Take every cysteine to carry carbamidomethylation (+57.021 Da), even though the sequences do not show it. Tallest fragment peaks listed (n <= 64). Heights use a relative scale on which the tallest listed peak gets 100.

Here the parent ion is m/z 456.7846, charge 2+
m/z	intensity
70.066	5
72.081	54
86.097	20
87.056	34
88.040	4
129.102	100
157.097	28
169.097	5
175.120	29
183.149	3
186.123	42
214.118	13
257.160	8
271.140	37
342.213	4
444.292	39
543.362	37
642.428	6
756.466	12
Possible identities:
* GVNVVGLVR (very strong)
Mods: none | Theoretical neutral mass: 911.5553 Da | Backbone bonds with an ion: 5 of 8 | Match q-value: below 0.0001 | From protein: Oxidoreductase/dehydrogenase (MTE01_30250, A0A4Y3QSS4) | Precursor neutral mass: 911.555 Da | Order not shown by the fragments: G1-V2, G6-V8
Fragment annotation: 175.12 y1 | 444.29 y4 | 543.36 y5 | 642.43 y6 | 756.47 y7 | 157.10 b2 | 271.14 b3 | 257.16 y2-17 | 129.10 a2 | 186.12 internal-VN-28 | 214.12 internal-VN | 72.08 V immonium | 86.10 L/I immonium | 87.06 N immonium

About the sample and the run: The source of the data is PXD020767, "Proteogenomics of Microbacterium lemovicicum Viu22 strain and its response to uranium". Source species: Microbacterium sp. LEw-1055. Experimental condition: strain: Viu22. The proteins were cleaved with trypsin. The spectra were recorded on Q Exactive HF.